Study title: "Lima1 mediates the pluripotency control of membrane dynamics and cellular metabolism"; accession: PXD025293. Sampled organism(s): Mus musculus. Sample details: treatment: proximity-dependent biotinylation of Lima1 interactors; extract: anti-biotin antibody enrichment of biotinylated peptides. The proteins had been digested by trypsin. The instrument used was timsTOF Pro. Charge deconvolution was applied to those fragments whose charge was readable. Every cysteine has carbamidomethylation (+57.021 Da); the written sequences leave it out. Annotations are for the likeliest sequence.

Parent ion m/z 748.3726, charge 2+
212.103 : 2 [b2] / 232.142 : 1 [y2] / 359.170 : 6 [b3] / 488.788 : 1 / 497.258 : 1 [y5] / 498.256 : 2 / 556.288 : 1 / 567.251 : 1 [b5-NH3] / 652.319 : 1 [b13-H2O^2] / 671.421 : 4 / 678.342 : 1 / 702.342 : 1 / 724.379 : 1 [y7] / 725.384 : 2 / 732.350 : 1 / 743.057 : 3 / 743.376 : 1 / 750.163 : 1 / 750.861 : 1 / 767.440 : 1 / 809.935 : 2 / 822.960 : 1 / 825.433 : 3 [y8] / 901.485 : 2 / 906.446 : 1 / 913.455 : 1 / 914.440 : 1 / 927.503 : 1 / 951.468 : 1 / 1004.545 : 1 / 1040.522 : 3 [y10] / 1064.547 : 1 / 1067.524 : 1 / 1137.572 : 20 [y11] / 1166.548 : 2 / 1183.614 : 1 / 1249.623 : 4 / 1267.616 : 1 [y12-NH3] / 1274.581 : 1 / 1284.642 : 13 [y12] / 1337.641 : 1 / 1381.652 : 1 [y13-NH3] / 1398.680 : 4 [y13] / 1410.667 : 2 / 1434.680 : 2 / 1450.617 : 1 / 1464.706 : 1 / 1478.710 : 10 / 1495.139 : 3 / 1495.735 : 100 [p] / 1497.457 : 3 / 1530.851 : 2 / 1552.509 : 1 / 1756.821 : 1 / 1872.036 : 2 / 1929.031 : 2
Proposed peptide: PNFPQSTVQGHAGR
How sure: confident, 99%
Could also be: none in contention
Modifications: none; Calculated monoisotopic mass: 1494.7328 Da; Error: -1.4 ppm; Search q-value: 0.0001; Specificity: one end was not made by the enzyme